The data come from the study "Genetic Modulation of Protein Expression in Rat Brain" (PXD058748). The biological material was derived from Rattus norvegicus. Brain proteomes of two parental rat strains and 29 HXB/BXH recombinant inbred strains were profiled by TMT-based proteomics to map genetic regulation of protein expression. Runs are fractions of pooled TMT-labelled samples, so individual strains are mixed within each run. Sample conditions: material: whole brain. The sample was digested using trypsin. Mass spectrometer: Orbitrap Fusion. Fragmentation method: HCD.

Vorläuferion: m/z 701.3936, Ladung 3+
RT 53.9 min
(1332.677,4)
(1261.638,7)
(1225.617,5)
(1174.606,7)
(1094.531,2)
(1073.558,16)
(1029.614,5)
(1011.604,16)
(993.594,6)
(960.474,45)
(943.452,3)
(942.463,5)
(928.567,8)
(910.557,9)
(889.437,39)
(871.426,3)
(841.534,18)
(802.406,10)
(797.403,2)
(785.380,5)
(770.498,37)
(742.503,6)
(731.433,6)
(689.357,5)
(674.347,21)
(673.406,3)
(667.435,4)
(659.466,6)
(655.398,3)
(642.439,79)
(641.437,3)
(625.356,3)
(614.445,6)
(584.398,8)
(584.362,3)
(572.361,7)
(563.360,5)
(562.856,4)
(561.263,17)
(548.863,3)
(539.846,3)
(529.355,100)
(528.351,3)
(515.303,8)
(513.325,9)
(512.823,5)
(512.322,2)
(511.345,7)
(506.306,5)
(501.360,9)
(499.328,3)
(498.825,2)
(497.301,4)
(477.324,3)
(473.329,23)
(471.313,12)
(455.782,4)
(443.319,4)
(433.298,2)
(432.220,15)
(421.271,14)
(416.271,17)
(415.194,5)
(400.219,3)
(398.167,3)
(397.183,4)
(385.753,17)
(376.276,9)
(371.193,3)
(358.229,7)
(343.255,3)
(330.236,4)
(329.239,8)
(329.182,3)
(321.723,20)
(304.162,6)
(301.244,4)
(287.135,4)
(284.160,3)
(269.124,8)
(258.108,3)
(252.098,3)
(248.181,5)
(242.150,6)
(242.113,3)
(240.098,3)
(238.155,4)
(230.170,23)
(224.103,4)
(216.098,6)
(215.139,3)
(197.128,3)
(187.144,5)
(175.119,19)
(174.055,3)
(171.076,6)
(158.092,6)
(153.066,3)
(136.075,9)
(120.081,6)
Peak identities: 158.092 is y1-NH3, 175.119 is y1, 187.144 is int. TL-CO, 197.128 is int. TL-H2O, 215.139 is int. TL, 216.098 is int. SQ, 230.170 is whole tag, 240.098 is int. EQ-H2O, 242.150 is int. LQ, 258.108 is int. EQ, 287.135 is y2-NH3, 301.244 is a1, 304.162 is y2, 329.182 is int. SQL, 329.239 is b1, 371.193 is int. QLE, 400.219 is int. LQAS, 415.194 is y3-NH3, 416.271 is b2, 432.220 is y3, 501.360 is a3, 511.345 is b3-H2O, 529.355 is b3, 561.263 is y4, 614.445 is a4, 642.439 is b4, 674.347 is y5, 742.503 is a5, 770.498 is b5, 785.380 is y6-NH3, 802.406 is y6, 841.534 is b6, 871.426 is y7-H2O, 889.437 is y7, 910.557 is b7-H2O, 928.567 is b7, 942.463 is y8-H2O, 943.452 is y8-NH3, 960.474 is y8, 1011.604 is b8-H2O, 1029.614 is b8, 1073.558 is y9, 1174.606 is y10, 1261.638 is y11, 1332.677 is y12
Sequence: [TMT6plex]-VSLLQASTLASQLEQER, very strong, 99%
Modified residues: a TMT 6/10/11-plex tag on the N-terminus
Formula: C87[13C]4H157N24[15N]O31
Monoisotopic mass: 2101.1582 Da
Precursor mass error: +0.4 ppm
Bonds covered: 16 of 16
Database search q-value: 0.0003
Protein's organism: Rattus norvegicus